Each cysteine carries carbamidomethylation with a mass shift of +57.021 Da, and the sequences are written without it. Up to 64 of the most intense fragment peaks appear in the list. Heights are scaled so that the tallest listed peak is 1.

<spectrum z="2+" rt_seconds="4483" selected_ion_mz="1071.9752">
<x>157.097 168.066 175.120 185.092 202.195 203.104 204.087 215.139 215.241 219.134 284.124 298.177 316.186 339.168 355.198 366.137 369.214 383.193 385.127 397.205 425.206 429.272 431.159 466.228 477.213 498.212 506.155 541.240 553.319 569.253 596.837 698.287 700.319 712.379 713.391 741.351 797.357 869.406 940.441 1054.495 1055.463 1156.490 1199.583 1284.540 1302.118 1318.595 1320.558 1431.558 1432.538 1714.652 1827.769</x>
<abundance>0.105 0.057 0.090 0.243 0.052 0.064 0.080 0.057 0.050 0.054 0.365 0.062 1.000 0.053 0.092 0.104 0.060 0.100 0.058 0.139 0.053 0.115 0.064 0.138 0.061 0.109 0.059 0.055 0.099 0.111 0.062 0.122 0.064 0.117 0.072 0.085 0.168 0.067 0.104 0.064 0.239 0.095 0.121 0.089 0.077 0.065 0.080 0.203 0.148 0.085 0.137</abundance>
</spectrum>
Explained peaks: 219.134 [y(2)] | 316.186 [y(3)] | 429.272 [y(4)] | 712.379 [y(7)] | 385.127 [b(3)] | 498.212 [b(4)] | 569.253 [b(5)] | 698.287 [b(6)] | 797.357 [b(7)] | 1284.540 [b(11)] | 1431.558 [b(12)] | 1714.652 [b(15)] | 1827.769 [b(16)] | 298.177 [y(3)-H2O] | 157.097 [internal PS-CO] | 185.092 [internal PS] | 284.124 [internal PAD] | 397.205 [internal PADL] | 431.159 [internal M(ox)PAD] | 506.155 [internal NDEM(ox)]
Proposed peptide: SHCIAEVENDEM(ox)PADLPSL (99%)
Modified residues: oxidation on M12
Molecular formula: C88H139N23O35S2
Theoretical neutral mass: 2141.9245 Da
Precursor error: +5.3 ppm
Bonds covered: 10 of 18
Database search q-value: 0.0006
Protein: Albumin (ALB, P02768)
Observed mass: 2141.936 Da
Residues the ladder does not order: S1-C3, E8-E11, P13-D15, S18-L19

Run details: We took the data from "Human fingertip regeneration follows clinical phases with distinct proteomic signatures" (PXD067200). The biological source of the sample is Homo sapiens. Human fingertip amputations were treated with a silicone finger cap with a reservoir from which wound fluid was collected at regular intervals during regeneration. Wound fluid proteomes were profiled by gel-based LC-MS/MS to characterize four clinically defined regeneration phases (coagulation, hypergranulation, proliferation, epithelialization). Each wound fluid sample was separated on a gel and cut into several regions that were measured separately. The digest was prepared with trypsin. The peptides were measured on Q Exactive HF.